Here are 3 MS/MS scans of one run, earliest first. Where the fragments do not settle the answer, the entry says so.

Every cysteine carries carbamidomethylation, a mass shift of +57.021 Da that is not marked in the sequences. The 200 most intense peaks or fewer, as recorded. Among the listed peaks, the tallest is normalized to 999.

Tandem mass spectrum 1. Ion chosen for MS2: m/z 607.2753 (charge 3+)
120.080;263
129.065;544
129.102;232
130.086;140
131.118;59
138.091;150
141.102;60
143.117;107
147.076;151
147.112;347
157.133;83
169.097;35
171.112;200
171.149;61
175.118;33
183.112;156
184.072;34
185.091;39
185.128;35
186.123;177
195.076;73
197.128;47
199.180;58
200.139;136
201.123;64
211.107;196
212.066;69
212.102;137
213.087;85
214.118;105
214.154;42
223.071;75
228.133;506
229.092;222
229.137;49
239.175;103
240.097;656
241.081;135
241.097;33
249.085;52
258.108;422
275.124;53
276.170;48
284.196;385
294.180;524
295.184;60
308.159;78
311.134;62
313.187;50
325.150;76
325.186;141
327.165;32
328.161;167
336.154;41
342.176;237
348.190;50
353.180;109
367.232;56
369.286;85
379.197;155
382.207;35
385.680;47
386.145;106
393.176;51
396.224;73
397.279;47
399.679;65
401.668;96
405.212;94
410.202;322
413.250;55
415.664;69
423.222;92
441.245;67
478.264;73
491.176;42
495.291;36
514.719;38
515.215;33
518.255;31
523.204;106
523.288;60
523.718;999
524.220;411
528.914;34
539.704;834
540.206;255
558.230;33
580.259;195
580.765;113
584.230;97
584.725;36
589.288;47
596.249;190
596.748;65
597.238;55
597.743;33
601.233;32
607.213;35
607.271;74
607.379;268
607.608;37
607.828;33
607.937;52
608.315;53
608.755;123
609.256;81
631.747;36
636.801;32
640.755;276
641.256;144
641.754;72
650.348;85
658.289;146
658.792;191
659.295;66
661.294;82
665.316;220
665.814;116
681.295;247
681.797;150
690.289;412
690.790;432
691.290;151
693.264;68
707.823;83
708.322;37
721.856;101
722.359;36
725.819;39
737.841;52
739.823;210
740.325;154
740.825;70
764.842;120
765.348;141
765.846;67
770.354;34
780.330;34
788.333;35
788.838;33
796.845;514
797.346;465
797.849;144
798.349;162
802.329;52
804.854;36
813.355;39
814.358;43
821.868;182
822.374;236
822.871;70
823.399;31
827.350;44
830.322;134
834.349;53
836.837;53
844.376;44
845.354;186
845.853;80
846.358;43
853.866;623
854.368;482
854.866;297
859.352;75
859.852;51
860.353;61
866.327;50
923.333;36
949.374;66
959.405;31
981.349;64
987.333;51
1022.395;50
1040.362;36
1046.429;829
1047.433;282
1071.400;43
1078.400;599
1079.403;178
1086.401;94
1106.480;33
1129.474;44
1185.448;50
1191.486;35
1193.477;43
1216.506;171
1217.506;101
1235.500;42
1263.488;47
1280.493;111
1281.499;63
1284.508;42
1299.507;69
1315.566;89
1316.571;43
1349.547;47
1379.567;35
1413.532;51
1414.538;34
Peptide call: INNVVSM(+15.99)SDGDQVEFK, carrying a sodium ion in place of a proton (+21.982 Da) at an undetermined site
Match probability: 90%
Source protein: Uncharacterized protein (NVIE_016740, A0A060HS03)
Identified fragments: 120.080 -> immonium F, 129.102 -> y_1-H2O, 130.086 -> y_1-NH3, 147.112 -> y_1, 200.139 -> a_2, 211.107 -> b_2-NH3, 228.133 -> b_2, 229.137 -> b_2 iso1, 276.170 -> y_2-H2O, 294.180 -> y_2, 295.184 -> y_2 iso1, 313.187 -> int(NVV), 325.150 -> b_3-NH3, 328.161 -> int(NNV), 342.176 -> b_3, 405.212 -> y_3-H2O, 413.250 -> a_4, 423.222 -> y_3, 441.245 -> b_4, 514.719 -> y_9-H2O++, 515.215 -> y_9-H2O++ iso1, 523.288 -> b_5-NH3, 523.718 -> y_9++, 524.220 -> y_9++ iso1, 597.238 -> y_10++, 597.743 -> y_10++ iso1, 607.271 -> precursor+++, 607.608 -> precursor+++ iso1, 607.937 -> precursor+++ iso2, 608.755 -> y_11-CH4SO++, 609.256 -> y_11-CH4SO++ iso1, 631.747 -> y_11-H2O++, 640.755 -> y_11++, 641.256 -> y_11++ iso1, 641.754 -> y_11++ iso2, 650.348 -> y_5, 658.289 -> y_12-CH4SO++, 658.792 -> y_12-CH4SO++ iso1, 659.295 -> y_12-CH4SO++ iso2, 690.289 -> y_12++, 690.790 -> y_12++ iso1, 691.290 -> y_12++ iso2, 707.823 -> y_13-CH4SO++, 708.322 -> y_13-CH4SO++ iso1, 739.823 -> y_13++, 740.325 -> y_13++ iso1, 740.825 -> y_13++ iso2, 764.842 -> y_14-CH4SO++, 765.348 -> y_14-CH4SO++ iso1, 765.846 -> y_14-CH4SO++ iso2, 788.333 -> y_14-NH3++, 788.838 -> y_14-NH3++ iso1, 796.845 -> y_14++, 797.346 -> y_14++ iso1, 797.849 -> y_14++ iso2, 798.349 -> y_14++ iso3, 821.868 -> y_15-CH4SO++, 822.374 -> y_15-CH4SO++ iso1, 822.871 -> y_15-CH4SO++ iso2, 827.350 -> y_7-NH3, 844.376 -> y_7, 845.354 -> y_15-NH3++, 845.853 -> y_15-NH3++ iso1, 846.358 -> y_15-NH3++ iso2, 853.866 -> y_15++, 854.368 -> y_15++ iso1, 854.866 -> y_15++ iso2, 959.405 -> y_8, 1046.429 -> y_9, 1047.433 -> y_9 iso1, 1129.474 -> y_10-CH4SO, 1193.477 -> y_10, 1216.506 -> y_11-CH4SO, 1217.506 -> y_11-CH4SO iso1, 1280.493 -> y_11, 1281.499 -> y_11 iso1, 1315.566 -> y_12-CH4SO, 1316.571 -> y_12-CH4SO iso1, 1379.567 -> y_12

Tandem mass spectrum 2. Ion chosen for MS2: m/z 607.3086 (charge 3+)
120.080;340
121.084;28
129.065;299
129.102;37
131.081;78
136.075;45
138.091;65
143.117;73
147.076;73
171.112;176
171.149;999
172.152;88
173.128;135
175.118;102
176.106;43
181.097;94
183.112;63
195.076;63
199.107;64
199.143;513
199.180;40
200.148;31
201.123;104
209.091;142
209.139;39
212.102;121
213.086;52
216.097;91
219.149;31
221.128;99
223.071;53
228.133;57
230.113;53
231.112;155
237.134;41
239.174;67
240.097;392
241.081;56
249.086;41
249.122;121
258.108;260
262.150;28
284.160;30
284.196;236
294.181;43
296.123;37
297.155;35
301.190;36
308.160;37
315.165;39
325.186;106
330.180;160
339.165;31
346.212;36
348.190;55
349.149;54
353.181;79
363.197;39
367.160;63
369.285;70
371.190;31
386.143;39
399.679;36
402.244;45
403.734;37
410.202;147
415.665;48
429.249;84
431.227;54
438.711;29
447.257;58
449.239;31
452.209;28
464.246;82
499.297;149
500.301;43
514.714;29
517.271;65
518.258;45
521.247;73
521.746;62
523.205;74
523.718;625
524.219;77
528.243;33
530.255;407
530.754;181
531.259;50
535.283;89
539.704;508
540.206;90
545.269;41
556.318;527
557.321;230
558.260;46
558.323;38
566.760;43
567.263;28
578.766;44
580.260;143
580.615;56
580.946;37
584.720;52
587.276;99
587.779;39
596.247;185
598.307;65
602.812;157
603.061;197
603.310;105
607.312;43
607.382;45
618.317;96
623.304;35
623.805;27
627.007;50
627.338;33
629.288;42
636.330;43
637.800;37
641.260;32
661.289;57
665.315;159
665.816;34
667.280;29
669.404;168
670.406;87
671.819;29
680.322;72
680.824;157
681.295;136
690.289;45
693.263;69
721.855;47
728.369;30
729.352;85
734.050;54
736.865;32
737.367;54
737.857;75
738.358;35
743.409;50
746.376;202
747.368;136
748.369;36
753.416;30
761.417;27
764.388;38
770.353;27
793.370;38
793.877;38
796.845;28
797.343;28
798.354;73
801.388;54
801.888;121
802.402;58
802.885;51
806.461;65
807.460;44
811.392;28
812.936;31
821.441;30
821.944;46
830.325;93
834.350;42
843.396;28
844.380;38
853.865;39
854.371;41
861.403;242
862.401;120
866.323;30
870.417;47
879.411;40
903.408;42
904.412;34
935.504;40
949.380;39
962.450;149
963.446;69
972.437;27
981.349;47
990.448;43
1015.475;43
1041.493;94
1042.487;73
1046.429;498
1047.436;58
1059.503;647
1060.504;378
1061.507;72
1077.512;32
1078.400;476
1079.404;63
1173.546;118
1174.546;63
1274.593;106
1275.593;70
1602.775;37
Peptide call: VVFTVTNPTDQT(-18.01)ATTSR
Match probability: 75%
Close rivals: VVFTVTNPTD(-18.01)QTATTSR, probability 5%; another sequence or form, probability 20%
Same sequence; the site is what is uncertain.
Identified fragments, assuming the first: 120.080 -> immonium F, 121.084 -> immonium F iso1, 171.149 -> a_2, 172.152 -> a_2 iso1, 175.118 -> y_1, 199.143 -> b_2, 200.148 -> b_2 iso1, 262.150 -> y_2, 297.155 -> int(VTN-H2O), 315.165 -> int(VTN), 330.180 -> int(VFT-H2O), 346.212 -> b_3, 348.190 -> int(VFT), 363.197 -> y_3, 429.249 -> b_4-H2O, 447.257 -> b_4, 449.239 -> int(FTVT), 464.246 -> y_4, 517.271 -> y_5-H2O, 518.258 -> y_5-NH3, 521.247 -> y_10-H2O++, 521.746 -> y_10-H2O++ iso1, 530.255 -> y_10++, 530.754 -> y_10++ iso1, 531.259 -> y_10++ iso2, 535.283 -> y_5, 578.766 -> y_11-NH3++, 587.276 -> y_11++, 587.779 -> y_11++ iso1, 607.312 -> precursor+++, 618.317 -> y_6, 629.288 -> y_12-NH3++, 637.800 -> y_12++, 728.369 -> y_7-H2O, 729.352 -> y_7-NH3, 737.857 -> y_14++, 738.358 -> y_14++ iso1, 743.409 -> b_7-H2O, 746.376 -> y_7, 761.417 -> b_7, 811.392 -> y_15++, 843.396 -> y_8-H2O, 844.380 -> y_8-NH3, 861.403 -> y_8, 862.401 -> y_8 iso1, 962.450 -> y_9, 963.446 -> y_9 iso1, 1041.493 -> y_10-H2O, 1059.503 -> y_10, 1060.504 -> y_10 iso1, 1061.507 -> y_10 iso2, 1173.546 -> y_11, 1174.546 -> y_11 iso1, 1274.593 -> y_12, 1275.593 -> y_12 iso1

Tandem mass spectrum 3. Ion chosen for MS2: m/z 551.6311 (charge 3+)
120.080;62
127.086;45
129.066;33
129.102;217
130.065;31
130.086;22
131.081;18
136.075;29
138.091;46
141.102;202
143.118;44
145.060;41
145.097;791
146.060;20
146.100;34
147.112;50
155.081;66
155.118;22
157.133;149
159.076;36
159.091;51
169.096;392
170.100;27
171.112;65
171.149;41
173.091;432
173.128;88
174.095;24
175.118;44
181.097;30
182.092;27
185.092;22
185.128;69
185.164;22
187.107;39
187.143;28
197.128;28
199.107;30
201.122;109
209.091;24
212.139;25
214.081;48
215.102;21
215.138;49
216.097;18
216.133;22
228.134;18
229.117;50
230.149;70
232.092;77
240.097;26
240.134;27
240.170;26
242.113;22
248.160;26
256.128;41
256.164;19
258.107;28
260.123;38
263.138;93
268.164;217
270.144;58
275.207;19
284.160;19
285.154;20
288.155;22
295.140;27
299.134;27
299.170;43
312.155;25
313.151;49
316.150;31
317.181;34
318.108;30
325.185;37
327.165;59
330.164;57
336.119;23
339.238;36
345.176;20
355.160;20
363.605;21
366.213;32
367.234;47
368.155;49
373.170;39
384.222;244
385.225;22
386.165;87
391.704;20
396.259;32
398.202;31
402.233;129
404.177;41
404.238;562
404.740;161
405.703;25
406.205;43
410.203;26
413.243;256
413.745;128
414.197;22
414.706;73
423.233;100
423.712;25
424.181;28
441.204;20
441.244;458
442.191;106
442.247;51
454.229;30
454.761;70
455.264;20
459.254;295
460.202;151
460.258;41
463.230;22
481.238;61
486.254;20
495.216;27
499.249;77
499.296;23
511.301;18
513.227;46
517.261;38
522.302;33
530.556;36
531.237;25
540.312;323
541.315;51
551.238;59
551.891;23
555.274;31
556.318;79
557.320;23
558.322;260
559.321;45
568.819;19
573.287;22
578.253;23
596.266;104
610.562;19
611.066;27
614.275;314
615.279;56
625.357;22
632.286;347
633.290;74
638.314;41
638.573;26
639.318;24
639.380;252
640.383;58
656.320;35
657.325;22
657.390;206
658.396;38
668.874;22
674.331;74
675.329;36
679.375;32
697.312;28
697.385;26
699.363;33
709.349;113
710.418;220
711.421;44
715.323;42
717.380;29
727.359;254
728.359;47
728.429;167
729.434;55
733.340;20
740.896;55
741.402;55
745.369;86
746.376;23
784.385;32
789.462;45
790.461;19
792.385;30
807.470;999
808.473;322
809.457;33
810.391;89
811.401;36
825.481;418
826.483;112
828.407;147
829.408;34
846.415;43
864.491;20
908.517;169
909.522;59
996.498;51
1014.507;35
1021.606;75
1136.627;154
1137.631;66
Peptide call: TASGSIDITPAVVGPGT(-18.01)K
Match probability: 90%
Error: -4.0 ppm | Explained intensity: 64% | Source protein: Uncharacterized protein (NVIE_016740, A0A060HS03)
Identified fragments: 129.102 -> y_1-H2O, 130.086 -> y_1-NH3, 131.081 -> int(AS-CO), 141.102 -> int(PA-CO), 143.118 -> int(AV-CO), 145.060 -> int(SG), 145.097 -> a_2, 146.100 -> a_2 iso1, 147.112 -> y_1, 155.081 -> b_2-H2O, 159.076 -> int(AS), 169.096 -> int(PA), 170.100 -> int(PA) iso1, 171.112 -> int(AV), 173.091 -> b_2, 173.128 -> int(SI-CO), 174.095 -> b_2 iso1, 181.097 -> int(TP-H2O), 187.143 -> int(IT-CO), 197.128 -> int(IT-H2O), 199.107 -> int(TP), 201.122 -> int(SI), 212.139 -> y_2-H2O, 214.081 -> int(SGS-H2O), 215.138 -> int(IT), 216.097 -> int(ASG), 229.117 -> int(ID), 230.149 -> y_2, 232.092 -> int(SGS), 242.113 -> b_3-H2O, 256.164 -> int(VVG), 260.123 -> b_3, 268.164 -> int(PAV), 270.144 -> y_3-NH3, 295.140 -> int(GPGT(-18.01)), 299.134 -> b_4-H2O, 312.155 -> int(DIT-H2O), 316.150 -> int(SID), 330.164 -> int(DIT), 345.176 -> int(SGSI), 366.213 -> y_4-H2O, 367.234 -> int(PAVV), 373.170 -> int(GSID), 384.222 -> y_4, 385.225 -> y_4 iso1, 386.165 -> b_5-H2O, 404.177 -> b_5, 404.238 -> y_9++, 404.740 -> y_9++ iso1, 423.233 -> y_5-H2O, 441.244 -> y_5, 442.247 -> y_5 iso1, 454.761 -> y_10++, 455.264 -> y_10++ iso1, 499.249 -> b_6-H2O, 511.301 -> y_11++, 517.261 -> b_6, 522.302 -> y_6-H2O, 540.312 -> y_6, 541.315 -> y_6 iso1, 568.819 -> y_12++, 614.275 -> b_7-H2O, 615.279 -> b_7-H2O iso1, 625.357 -> y_13++, 632.286 -> b_7, 633.290 -> b_7 iso1, 639.380 -> y_7, 640.383 -> y_7 iso1, 668.874 -> y_14++, 697.385 -> y_15++, 710.418 -> y_8, 711.421 -> y_8 iso1, 727.359 -> b_8-H2O, 728.359 -> b_8-H2O iso1, 740.896 -> y_16++, 741.402 -> y_16++ iso1, 745.369 -> b_8, 746.376 -> b_8 iso1, 789.462 -> y_9-H2O, 790.461 -> y_9-H2O iso1, 807.470 -> y_9, 808.473 -> y_9 iso1, 828.407 -> b_9-H2O, 829.408 -> b_9-H2O iso1, 846.415 -> b_9, 908.517 -> y_10, 909.522 -> y_10 iso1, 996.498 -> b_11-H2O, 1014.507 -> b_11, 1021.606 -> y_11, 1136.627 -> y_12, 1137.631 -> y_12 iso1

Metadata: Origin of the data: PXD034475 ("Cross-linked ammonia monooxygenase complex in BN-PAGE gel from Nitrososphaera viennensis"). The sample was prepared from Nitrososphaera viennensis EN76. The study investigates the subunit composition and structure of the archaeal ammonia monooxygenase (AMO) complex. This dataset holds the in-gel DSSO cross-linking of the AMO band cut from a blue-native PAGE gel of Nitrososphaera viennensis membrane extracts, one sample measured with and without FAIMS at several compensation voltages. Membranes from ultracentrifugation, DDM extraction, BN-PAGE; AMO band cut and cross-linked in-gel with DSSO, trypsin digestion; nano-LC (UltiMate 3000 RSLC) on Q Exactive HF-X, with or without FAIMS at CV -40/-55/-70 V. Experimental condition: strain: EN76; material: membrane protein complex (ammonia monooxygenase band); treatment: DSSO cross-linking; medium: freshwater medium with ammonium chloride and pyruvate, continuous culture; extract: DDM membrane extract, BN-PAGE band 7. The sample was digested using trypsin. Fragmentation technique: HCD.